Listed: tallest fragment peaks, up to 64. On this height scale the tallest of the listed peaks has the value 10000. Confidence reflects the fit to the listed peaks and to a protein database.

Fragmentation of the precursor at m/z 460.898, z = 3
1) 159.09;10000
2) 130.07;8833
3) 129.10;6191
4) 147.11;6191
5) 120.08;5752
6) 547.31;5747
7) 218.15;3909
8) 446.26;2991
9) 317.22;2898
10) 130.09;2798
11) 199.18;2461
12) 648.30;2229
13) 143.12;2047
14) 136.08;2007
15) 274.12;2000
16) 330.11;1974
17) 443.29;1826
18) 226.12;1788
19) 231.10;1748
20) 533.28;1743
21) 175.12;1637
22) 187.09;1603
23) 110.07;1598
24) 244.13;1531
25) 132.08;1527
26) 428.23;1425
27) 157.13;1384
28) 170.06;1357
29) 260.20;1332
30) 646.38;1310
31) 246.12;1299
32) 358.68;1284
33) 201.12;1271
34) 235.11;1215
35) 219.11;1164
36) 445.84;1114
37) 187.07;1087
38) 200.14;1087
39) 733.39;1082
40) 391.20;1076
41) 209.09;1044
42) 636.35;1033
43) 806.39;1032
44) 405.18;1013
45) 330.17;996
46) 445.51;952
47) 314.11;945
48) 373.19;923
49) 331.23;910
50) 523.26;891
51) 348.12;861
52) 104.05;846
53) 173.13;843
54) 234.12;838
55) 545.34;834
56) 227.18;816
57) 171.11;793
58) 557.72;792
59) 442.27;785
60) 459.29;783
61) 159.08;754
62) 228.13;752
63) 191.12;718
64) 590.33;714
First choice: DKFAADWTEVAK
How sure: secure, 99%
Modified residues: none; Formula: C63H93N15O20; Matched intensity: 58%; Backbone bonds with an ion: 9 of 11; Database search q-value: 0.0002; From protein: non-specific serine/threonine protein kinase (PSYICH_LOCUS4557, A0A9P0CR31); Protein's organism: Psylliodes chrysocephalus
Fragment ions: 147.11: y1, 218.15: y2, 317.22: y3, 446.26: y4, 547.31: y5, 733.39: y6, 244.13: b2, 391.20: b3, 533.28: b5, 648.30: b6, 129.10: y1-H2O, 130.09: y1-NH3, 200.14: y2-H2O, 201.12: y2-NH3, 358.68: y6-NH3++, 226.12: b2-H2O, 373.19: b3-H2O, 143.12: internal VA-CO, 159.08: internal AD-CO, 171.11: internal VA, 187.07: internal AD, 191.12: internal FA-CO, 219.11: internal FA, 231.10: internal TE, 330.17: internal TEV, 405.18: internal FAAD, 120.08: imm F, 159.09: imm W

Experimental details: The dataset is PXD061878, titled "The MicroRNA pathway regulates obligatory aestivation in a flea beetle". Sample species: Psylliodes chrysocephalus. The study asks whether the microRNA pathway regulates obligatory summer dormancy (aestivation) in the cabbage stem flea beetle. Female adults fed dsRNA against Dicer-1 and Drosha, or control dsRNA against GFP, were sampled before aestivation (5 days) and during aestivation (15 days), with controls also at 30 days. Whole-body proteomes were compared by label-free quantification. Conditions of this sample: material: whole body, adult females (pool of 4). Proteolytic enzyme: trypsin. For these measurements the instrument was Q Exactive and fragmentation was done by HCD.